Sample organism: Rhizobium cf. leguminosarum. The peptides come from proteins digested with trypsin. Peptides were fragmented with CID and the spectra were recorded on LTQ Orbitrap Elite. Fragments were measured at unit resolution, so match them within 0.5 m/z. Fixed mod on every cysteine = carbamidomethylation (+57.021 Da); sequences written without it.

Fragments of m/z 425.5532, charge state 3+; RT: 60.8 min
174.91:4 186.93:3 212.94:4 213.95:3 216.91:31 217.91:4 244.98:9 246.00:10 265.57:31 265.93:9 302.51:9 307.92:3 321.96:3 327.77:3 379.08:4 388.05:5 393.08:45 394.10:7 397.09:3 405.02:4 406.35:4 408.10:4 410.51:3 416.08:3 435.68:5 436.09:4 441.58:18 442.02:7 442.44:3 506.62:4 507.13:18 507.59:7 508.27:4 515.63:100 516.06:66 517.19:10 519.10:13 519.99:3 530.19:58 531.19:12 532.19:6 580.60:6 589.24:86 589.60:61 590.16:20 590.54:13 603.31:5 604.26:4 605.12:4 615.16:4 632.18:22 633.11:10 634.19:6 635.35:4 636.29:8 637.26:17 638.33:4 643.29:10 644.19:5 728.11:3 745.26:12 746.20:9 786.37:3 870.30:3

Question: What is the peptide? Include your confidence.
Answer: PFCNLLHFAR (prob. 99%)

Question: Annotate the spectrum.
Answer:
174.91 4 ?
186.93 3 ?
212.94 4 ?
213.95 3 ?
216.91 31 a2
217.91 4 ?
244.98 9 b2
246.00 10 y2
265.57 31 y4^2+
265.93 9 ?
302.51 9 ?
307.92 3 ?
321.96 3 ?
327.77 3 ?
379.08 4 ?
388.05 5 ?
393.08 45 y3
394.10 7 y3 M+1
397.09 3 ?
405.02 4 b3
406.35 4 ?
408.10 4 ?
410.51 3 ?
416.08 3 ?
435.68 5 y7^2+
436.09 4 ?
441.58 18 b7^2+
442.02 7 ?
442.44 3 ?
506.62 4 ?
507.13 18 ?
507.59 7 ?
508.27 4 ?
515.63 100 ?
516.06 66 y8^2+
517.19 10 ?
519.10 13 b4
519.99 3 b4 M+1
530.19 58 y4
531.19 12 y4 M+1
532.19 6 ?
580.60 6 ?
589.24 86 y9^2+
589.60 61 ?
590.16 20 ?
590.54 13 ?
603.31 5 ?
604.26 4 ?
605.12 4 ?
615.16 4 ?
632.18 22 b5
633.11 10 b5 M+1
634.19 6 ?
635.35 4 ?
636.29 8 ?
637.26 17 ?
638.33 4 ?
643.29 10 y5
644.19 5 y5 M+1
728.11 3 ?
745.26 12 b6
746.20 9 ?
786.37 3 ?
870.30 3 y7